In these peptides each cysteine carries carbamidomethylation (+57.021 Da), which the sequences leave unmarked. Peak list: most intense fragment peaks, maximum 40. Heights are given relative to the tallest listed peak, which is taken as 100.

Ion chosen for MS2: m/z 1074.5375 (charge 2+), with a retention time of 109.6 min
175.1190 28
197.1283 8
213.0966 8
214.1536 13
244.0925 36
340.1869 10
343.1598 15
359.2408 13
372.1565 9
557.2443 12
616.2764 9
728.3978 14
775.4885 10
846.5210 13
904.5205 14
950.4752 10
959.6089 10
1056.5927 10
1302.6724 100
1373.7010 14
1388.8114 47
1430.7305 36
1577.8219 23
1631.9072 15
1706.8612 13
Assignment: DGAVVEFGAPAAIMTDDVLTR
Reliability: very likely
Other contenders: nothing close
Modifications: none
Molecular formula: C93H150N24O32S
Bond coverage: 9 of 20
Labelled peaks: y12 1302.6724; b3 244.0925; y14 1430.7305; y1 175.1190; y15 1577.8219; b4 343.1598; y13 1373.7010; y16 1706.8612; y8 950.4752

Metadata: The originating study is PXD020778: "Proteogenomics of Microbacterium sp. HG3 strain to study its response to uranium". Taxon: Microbacterium sp. Conditions of this sample: strain: HG3. Proteins were digested with trypsin. Mass spectrometer: Q Exactive HF.